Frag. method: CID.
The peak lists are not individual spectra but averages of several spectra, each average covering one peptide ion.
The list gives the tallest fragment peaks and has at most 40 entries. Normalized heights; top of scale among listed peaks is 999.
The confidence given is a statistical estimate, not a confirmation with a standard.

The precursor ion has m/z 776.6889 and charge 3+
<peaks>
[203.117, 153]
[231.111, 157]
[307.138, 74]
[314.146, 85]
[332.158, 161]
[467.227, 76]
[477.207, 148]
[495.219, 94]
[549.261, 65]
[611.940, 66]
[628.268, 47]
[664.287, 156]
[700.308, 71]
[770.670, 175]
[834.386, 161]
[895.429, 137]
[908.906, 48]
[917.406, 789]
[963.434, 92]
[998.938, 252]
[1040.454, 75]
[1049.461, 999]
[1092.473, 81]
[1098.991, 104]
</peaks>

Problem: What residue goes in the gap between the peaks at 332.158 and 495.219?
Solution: Gap of 163.061 observed, consistent with residue mass 163.063 for tyrosine (Y).

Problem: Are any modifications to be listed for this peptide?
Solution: Yes, carbamidomethylation on C19.

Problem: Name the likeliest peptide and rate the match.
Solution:
- MVTYPSTHGVYEEGIDEIC[Carbamidomethyl]K, probability 0.99

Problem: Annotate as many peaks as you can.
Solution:
- 203.117: a2
- 231.111: b2
- 307.138: y2
- 314.146: b3-H2O
- 332.158: b3
- 467.227: a4
- 477.207: b4-H2O
- 495.219: b4
- 549.261: y4
- 628.268: y10++
- 664.287: y5
- 770.670: precursor-H2O+++
- 834.386: y7
- 908.906: y16-NH3++
- 917.406: b8
- 963.434: y8
- 998.938: y17++
- 1040.454: y18-H2O++
- 1049.461: y18++
- 1092.473: y9
- 1098.991: y19++